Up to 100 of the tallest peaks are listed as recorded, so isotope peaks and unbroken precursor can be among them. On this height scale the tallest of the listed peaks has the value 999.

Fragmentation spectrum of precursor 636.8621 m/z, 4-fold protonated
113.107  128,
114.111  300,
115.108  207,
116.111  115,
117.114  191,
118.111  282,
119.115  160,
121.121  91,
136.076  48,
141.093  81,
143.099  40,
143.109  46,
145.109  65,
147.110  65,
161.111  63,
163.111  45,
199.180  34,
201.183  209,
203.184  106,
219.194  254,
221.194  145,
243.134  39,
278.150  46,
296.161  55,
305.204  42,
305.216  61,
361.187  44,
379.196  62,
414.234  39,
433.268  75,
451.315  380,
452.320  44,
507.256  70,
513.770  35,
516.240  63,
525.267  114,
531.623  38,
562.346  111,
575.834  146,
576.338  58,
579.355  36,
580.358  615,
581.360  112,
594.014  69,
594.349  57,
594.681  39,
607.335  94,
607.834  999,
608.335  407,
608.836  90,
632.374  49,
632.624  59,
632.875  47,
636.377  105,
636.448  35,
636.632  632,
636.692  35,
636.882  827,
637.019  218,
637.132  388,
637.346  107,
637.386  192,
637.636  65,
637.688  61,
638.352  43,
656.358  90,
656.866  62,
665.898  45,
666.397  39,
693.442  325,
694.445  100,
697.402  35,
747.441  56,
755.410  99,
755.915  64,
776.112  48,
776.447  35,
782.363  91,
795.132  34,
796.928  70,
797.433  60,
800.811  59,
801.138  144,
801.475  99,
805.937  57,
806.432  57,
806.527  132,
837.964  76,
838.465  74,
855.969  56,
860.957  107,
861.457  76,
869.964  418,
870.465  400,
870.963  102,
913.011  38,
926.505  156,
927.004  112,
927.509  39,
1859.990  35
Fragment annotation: 451.315 y1 +K(+304.21), 580.358 y2 +E, 693.442 y3 +L, 806.527 y4 +L, 665.898 y9 2+, 433.268 b1 +(+304.21)-Q, 782.363 b4 +M(+15.99)SD, 607.834 b5 2+ +K(+304.21), 656.358 b6 2+ +P, 755.410 b8 2+ +PT, 805.937 b9 2+ +T, 869.964 b10 2+ +Q, 926.505 b11 2+ +L, 562.346 y2-H2O, 796.928 b9-H2O 2+, 860.957 b10-H2O 2+, 243.134 internal-LE, 278.150 internal-PPT-H2O, 296.161 internal-PPT, 525.267 internal-PPTTQ, 638.352 internal-PPTTQL, 305.216 cleaved tag, 113.107 reporter, 114.111 reporter, 115.108 reporter, 116.111 reporter, 117.114 reporter, 118.111 reporter, 119.115 reporter, 121.121 reporter, 452.320 y1 13C, 581.360 y2 13C, 608.335 b5 2+ 13C, 608.836 b5 2+ 13C2, 656.866 b6 2+ 13C, 666.397 y9 2+ 13C, 694.445 y3 13C, 755.915 b8 2+ 13C, 797.433 b9-H2O 2+ 13C, 806.432 b9 2+ 13C, 861.457 b10-H2O 2+ 13C, 870.465 b10 2+ 13C, 870.963 b10 2+ 13C2, 927.004 b11 2+ 13C, 927.509 b11 2+ 13C2
Leading candidate: (+304.21)-QM(+15.99)SDK(+304.21)PPTTQLLEK(+304.21)
Reliability: 0.99
Also possible: none found
PTMs: an iTRAQ 8-plex tag on the N-terminus, oxidation on M2, an iTRAQ 8-plex tag on K5 and an iTRAQ 8-plex tag on K14 | Elemental formula: C90[13C]21H190N27[15N]3O34S | Calculated mass: 2543.4397 Da | Share of listed intensity explained: 56%

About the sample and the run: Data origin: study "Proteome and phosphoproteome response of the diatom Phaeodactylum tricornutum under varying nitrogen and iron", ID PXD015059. Biological source: Phaeodactylum tricornutum. Experimental condition: material: cells; fraction: fraction 3. Source instrument: LTQ Orbitrap Velos.